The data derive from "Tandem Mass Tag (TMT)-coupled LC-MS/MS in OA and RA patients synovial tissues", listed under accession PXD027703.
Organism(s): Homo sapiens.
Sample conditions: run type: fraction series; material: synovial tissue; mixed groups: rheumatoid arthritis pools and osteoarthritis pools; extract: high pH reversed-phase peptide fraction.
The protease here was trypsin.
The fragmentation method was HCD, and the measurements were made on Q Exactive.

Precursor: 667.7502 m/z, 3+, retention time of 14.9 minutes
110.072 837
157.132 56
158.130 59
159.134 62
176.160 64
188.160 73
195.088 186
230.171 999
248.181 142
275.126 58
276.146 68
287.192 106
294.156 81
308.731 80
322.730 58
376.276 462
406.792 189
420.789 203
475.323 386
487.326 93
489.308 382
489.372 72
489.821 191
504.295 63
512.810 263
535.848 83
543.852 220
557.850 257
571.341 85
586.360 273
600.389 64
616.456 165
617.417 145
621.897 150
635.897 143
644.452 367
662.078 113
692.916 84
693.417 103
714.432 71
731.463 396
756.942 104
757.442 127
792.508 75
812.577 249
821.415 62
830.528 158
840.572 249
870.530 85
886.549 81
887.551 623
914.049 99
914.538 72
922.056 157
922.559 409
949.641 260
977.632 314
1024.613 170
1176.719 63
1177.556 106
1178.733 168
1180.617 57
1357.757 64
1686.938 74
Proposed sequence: (+229.16)-GK(+229.16)PVHHGVNQLK(+229.16)
Confidence in the match: confident
Molecular formula: C82[13C]12H156N23[15N]3O21
Monoisotopic mass: 2000.2252 Da
Precursor mass error: +1.8 ppm
Intensity explained: 67%
Cleavages seen: 10 of 11
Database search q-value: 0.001
Protein match: Large ribosomal subunit protein eL15 (RPL15, P61313)
Marked peaks: 376.276: y1, 617.417: y3, 731.463: y4, 830.528: y5, 887.551: y6, 1024.613: y7, 512.810: y7++, 287.192: b1, 644.452: b2, 322.730: b2++, 840.572: b4, 420.789: b4++, 977.632: b5, 557.850: b6++, 586.360: b7++, 635.897: b8++, 692.916: b9++, 756.942: b10++, 600.389: y3-NH3, 714.432: y4-NH3, 870.530: y6-NH3, 504.295: y7-NH3++, 616.456: a2, 812.577: a4, 949.641: a5, 662.078: parent-NH3+++, 195.088: int(HG), 275.126: int(HH), 294.156: int(HGV), 110.072: H immonium, 230.171: intact tag, 693.417: b9++ isotope, 757.442: b10++ isotope